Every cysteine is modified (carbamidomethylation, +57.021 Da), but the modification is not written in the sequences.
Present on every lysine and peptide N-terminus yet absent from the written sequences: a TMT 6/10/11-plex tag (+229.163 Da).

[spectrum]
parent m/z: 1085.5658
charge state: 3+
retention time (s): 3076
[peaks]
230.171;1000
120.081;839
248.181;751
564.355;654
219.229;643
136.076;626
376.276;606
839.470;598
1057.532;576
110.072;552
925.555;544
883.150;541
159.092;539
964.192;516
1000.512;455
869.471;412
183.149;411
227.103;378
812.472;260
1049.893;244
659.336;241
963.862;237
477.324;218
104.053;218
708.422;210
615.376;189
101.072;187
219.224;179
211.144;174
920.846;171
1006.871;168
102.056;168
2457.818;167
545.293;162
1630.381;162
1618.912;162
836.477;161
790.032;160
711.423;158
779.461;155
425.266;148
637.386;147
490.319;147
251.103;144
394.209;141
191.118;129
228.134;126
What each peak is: 102.056 -> imm(E), 104.053 -> imm(M), 120.081 -> imm(F), 159.092 -> imm(W), 230.171 -> whole tag, 376.276 -> y1+, 477.324 -> y2+, 545.293 -> b2+, 564.355 -> y3+, 659.336 -> b3+, 711.423 -> y4+, 812.472 -> y5+, 869.471 -> b5+, 925.555 -> y6+, 1000.512 -> b6+, 1057.532 -> b7+
Best candidate: WENPLMGWASTADPLSNMVLTFSTK - probable
Molecular formula: C142[13C]8H230N32[15N]2O42S2
Mass error: +6.1 ppm
Intensity explained: 45%
Bond coverage: 11 of 24
From protein: NADH dehydrogenase [ubiquinone] iron-sulfur protein 4, mitochondrial (NDUFS4, O43181)
Protein positions: 107-131
Protein's organism: Homo sapiens
Measured neutral mass: 3253.676 Da
Residues the ladder does not order: W1-E2, P4-L5, W8-V19

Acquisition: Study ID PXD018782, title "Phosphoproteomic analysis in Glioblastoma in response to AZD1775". The sample originates from Homo sapiens. Cleavage enzyme: trypsin. Precursor fragmentation: HCD.